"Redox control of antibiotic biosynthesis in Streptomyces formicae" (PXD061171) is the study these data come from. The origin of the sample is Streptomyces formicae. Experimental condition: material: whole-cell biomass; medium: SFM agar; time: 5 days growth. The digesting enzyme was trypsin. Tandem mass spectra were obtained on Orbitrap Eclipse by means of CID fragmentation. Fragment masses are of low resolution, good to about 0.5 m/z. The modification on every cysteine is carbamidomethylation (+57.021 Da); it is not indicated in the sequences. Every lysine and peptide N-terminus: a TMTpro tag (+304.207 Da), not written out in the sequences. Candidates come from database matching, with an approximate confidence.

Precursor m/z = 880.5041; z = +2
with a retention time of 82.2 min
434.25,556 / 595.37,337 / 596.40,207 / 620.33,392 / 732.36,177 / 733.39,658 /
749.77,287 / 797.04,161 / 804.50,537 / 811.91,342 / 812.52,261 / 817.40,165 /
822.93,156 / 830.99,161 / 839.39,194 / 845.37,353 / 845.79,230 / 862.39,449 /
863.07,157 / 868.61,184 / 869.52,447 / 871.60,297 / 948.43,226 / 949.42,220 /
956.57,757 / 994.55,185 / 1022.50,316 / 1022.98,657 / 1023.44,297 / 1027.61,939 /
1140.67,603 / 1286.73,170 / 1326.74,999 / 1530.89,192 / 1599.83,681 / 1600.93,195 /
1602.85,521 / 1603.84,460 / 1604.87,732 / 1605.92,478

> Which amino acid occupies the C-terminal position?
R = arginine.

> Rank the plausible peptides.
EWLASGPAAVVVTR
Confidence: 0.99

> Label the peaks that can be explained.
434.25: b1 | 620.33: b2 | 733.39: b3 | 804.50: b4 | 812.52: y8 | 869.52: y9 | 871.60: prec-H2O 2+ | 948.43: b6 | 956.57: y10 | 1027.61: y11 | 1140.67: y12 | 1286.73: b10 | 1326.74: y13

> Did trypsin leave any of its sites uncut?
It has none.

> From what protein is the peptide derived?
Fructokinase (KY5_1884, A0A291Q5M0), residues 211 to 224.

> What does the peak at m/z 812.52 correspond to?
The signal at m/z 812.52 corresponds to y8, namely the last 8 residues (PAAVVVTR), charge 1+.